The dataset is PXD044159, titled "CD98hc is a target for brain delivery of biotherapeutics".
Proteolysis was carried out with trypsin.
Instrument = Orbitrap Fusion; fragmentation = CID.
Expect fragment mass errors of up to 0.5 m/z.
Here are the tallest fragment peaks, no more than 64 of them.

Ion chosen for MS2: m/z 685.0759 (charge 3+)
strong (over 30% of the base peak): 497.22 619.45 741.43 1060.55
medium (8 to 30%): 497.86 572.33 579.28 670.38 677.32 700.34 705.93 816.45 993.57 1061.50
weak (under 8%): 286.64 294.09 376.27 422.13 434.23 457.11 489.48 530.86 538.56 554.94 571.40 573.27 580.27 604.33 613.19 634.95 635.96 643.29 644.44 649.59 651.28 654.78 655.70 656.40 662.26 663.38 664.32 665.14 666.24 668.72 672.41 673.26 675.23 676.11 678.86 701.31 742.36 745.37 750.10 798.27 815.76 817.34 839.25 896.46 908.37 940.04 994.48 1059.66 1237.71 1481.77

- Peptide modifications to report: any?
  Yes. Modification(s): a TMT 6/10/11-plex tag on the N-terminus and a TMT 6/10/11-plex tag on K16.

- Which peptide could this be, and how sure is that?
  (tmt)-TAELTAPFPPVGAPVK(tmt)
Probability: 99%

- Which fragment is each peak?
  y3++ (286.64) | y1+ (376.27) | y8++ (497.22) | b8++ (530.86) | y3+ (572.33) | y3+ isotope (573.27) | b9++ (579.28) | y10++ (619.45) | y4+ (643.29) | y11++ (654.78) | b11++ (677.32) | y5+ (700.34) | y5+ isotope (701.31) | b13++ (741.43) | b5+ (745.37) | b6+ (816.45) | b6+ isotope (817.34) | y7+ (896.46) | y8+ (993.57) | y8+ isotope (994.48) | b8+ (1060.55) | b8+ isotope (1061.50) | y10+ (1237.71) | b13+ (1481.77)

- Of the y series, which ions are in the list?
  y1, y3, y4, y5, y7, y8, y10 and y11.

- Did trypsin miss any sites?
  None present.

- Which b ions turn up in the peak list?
  b5, b6, b8, b9, b11 and b13.